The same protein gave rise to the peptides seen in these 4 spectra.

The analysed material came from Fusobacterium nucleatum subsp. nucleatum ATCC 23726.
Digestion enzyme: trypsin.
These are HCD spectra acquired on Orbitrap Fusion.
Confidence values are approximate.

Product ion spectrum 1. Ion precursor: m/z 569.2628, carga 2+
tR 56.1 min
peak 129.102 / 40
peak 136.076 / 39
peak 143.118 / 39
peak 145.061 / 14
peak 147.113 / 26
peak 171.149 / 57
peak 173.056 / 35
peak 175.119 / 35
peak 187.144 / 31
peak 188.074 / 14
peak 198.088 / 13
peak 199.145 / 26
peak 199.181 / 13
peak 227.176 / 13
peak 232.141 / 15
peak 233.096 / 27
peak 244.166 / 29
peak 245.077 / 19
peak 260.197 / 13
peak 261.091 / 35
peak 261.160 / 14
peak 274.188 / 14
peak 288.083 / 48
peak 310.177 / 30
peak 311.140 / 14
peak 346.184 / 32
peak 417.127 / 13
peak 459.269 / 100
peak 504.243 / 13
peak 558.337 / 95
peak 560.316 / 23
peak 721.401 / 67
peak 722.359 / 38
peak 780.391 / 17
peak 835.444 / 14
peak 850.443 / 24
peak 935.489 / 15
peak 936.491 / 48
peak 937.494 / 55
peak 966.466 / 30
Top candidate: DGDEYVLNGR - secure, 99%
Annotation:
y4: 459.269
y5: 558.337
y6: 721.401
b3: 288.083
imm Y: 136.076
b2: 173.056
y1: 175.119
y3: 346.184
y7: 850.443
internal DE: 245.077
y2: 232.141
a2: 145.061
b4: 417.127

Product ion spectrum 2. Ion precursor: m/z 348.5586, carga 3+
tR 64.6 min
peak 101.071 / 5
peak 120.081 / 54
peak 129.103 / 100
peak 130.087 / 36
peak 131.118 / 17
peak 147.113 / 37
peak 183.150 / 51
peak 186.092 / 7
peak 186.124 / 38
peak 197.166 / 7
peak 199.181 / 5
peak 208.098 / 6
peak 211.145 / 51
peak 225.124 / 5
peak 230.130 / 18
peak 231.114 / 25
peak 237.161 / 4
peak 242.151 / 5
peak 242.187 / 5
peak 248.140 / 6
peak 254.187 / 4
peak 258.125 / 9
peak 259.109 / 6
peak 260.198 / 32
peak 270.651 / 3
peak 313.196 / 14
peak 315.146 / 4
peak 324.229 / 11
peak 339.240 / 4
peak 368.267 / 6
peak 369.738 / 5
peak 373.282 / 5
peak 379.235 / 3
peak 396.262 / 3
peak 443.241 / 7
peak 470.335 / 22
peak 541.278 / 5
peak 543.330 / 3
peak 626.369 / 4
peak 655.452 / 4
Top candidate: IQFGKPIIK - secure, 99%
Annotation:
y1-H2O: 129.103
imm F: 120.081
y1: 147.113
y1-NH3: 130.087
y2: 260.198
y4: 470.335
internal PII: 324.229
b2-NH3: 225.124
b2: 242.151
y2-H2O: 242.187
y3: 373.282
imm Q: 101.071
y6: 655.452
internal KPI: 339.240
internal GKPI: 396.262

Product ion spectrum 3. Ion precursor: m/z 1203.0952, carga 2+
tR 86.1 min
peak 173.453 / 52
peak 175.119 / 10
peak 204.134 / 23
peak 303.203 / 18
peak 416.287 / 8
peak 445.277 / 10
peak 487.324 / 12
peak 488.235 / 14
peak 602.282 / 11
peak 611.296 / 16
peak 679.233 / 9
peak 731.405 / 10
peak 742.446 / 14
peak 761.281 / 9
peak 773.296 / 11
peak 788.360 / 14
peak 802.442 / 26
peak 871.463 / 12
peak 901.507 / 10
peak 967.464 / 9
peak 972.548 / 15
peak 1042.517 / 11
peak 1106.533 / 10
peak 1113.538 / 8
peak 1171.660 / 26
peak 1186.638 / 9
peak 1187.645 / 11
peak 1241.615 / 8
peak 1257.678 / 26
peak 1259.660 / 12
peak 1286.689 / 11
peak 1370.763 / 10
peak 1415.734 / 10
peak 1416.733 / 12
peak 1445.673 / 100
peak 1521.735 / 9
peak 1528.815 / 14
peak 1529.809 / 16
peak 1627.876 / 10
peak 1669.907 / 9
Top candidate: TSNTC[Carbamidomethyl]DVVLEDC[Carbamidomethyl]RIPASALVGK - secure, 99%
Annotation:
y11: 1171.660
y2: 204.134
y3: 303.203
y14 isotope: 1529.809
y8: 742.446
y14: 1528.815
y5: 487.324
y13 isotope: 1416.733
y12: 1286.689
y13: 1415.734
y15: 1627.876
b7-NH3: 761.281
b6: 679.233
y4: 416.287

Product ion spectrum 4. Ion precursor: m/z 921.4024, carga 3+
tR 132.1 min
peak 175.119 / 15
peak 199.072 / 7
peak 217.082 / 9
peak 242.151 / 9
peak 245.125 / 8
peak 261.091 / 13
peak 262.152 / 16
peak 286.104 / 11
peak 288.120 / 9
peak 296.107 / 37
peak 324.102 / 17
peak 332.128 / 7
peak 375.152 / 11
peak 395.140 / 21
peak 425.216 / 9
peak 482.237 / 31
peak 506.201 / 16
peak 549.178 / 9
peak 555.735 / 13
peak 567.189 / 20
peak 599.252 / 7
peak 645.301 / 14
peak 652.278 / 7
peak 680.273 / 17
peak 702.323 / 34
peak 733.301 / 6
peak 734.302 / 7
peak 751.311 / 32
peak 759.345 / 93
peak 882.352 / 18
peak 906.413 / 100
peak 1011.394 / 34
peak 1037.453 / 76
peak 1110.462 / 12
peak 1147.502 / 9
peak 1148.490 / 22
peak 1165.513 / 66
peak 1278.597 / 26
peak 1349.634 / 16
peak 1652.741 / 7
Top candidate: C[Carbamidomethyl]YAGDIAMEVSSEAIQMFGGYGYSR - secure, 99%
Annotation:
y8: 906.413
y7: 759.345
y9: 1037.453
y10: 1165.513
a2: 296.107
b9: 1011.394
y6: 702.323
b7: 751.311
y4: 482.237
y11: 1278.597
y10-NH3: 1148.490
b3: 395.140
b5: 567.189
b8: 882.352
b2: 324.102
b6: 680.273
y12: 1349.634
y2: 262.152
y1: 175.119
y5: 645.301
internal ME: 261.091
b10: 1110.462
internal SSEA: 375.152
internal IQ: 242.151
y3: 425.216
internal SEA: 288.120
internal SE: 217.082
b5-H2O: 549.178
y10-H2O: 1147.502
y2-NH3: 245.125
y15: 1652.741
internal AME: 332.128
a6: 652.278
internal SE-H2O: 199.072
b7-H2O: 733.301

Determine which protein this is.
Acyl-CoA dehydrogenase, C-terminal domain protein (acdA, D5REL3).

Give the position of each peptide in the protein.
DGDEYVLNGR (142-151), TSNTCDVVLEDCRIPASALVGK (204-225), IQFGKPIIK (267-275), CYAGDIAMEVSSEAIQMFGGYGYSR (319-343).

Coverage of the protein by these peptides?
The covered part amounts to 66 of 378 residues (17%).